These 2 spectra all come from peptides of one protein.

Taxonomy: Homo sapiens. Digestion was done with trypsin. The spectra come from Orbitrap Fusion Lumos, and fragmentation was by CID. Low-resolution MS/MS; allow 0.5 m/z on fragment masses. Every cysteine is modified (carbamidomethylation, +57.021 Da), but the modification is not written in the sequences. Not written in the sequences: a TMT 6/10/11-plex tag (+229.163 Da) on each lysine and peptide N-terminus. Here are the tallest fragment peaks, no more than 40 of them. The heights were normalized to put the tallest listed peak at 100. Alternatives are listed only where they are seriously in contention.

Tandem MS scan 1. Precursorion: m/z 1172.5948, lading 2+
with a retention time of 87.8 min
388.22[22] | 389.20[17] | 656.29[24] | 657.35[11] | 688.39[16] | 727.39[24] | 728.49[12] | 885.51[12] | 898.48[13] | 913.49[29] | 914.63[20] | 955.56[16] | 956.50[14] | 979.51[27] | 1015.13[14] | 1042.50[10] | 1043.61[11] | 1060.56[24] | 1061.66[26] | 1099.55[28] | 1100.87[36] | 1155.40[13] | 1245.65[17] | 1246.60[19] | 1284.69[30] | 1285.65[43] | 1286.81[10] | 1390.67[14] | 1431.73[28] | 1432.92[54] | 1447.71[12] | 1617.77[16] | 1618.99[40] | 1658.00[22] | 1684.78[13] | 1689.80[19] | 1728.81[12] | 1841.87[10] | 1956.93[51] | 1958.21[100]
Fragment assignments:
m/z 389.20: y3
m/z 688.39: y6
m/z 898.48: y8
m/z 955.56: y9
m/z 1284.69: y13
m/z 1431.73: y14
m/z 1617.77: y15
m/z 1956.93: y19
m/z 388.22: b2
m/z 656.29: b5
m/z 727.39: b6
m/z 913.49: b7
m/z 1060.56: b8
m/z 1245.65: b10
m/z 1841.87: y18-H2O
m/z 1043.61: b8-NH3
m/z 1285.65: b11-NH3
m/z 885.51: a7
m/z 1042.50: b8-H2O or y10
m/z 1099.55: y11 or b9-H2O
m/z 657.35: b5 M+1
m/z 728.49: b6 M+1
m/z 914.63: b7 M+1
m/z 1286.81: b11-NH3 M+1
Best hit: SAPGNAWFGQGSGPIALDDVR
Assignment confidence: firm, 99%
Other contenders: -

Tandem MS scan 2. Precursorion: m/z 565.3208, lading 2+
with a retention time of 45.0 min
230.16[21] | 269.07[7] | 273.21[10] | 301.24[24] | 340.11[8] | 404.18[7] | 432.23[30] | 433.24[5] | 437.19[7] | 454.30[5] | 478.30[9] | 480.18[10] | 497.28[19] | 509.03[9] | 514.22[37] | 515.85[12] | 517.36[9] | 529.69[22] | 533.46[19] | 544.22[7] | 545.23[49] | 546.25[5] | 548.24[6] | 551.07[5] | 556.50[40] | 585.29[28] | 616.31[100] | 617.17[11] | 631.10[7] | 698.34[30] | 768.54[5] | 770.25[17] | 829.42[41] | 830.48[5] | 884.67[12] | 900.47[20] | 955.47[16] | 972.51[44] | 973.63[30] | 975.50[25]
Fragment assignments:
m/z 514.22: y5
m/z 585.29: y6
m/z 698.34: y7
m/z 829.42: y8
m/z 301.24: b1
m/z 432.23: b2
m/z 545.23: b3
m/z 616.31: b4
m/z 770.25: b6
m/z 955.47: b8
m/z 497.28: y5-NH3
m/z 273.21: a1
m/z 404.18: a2
m/z 517.36: a3
m/z 556.50: prec-H2O++
m/z 433.24: b2 M+1
m/z 546.25: b3 M+1
m/z 617.17: b4 M+1
m/z 830.48: y8 M+1
Best hit: AMLAPGNAR
Assignment confidence: firm, 99%
Other contenders: -

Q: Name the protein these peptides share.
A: Scavenger receptor cysteine-rich domain-containing protein DMBT1 (DMBT1, Q9UGM3).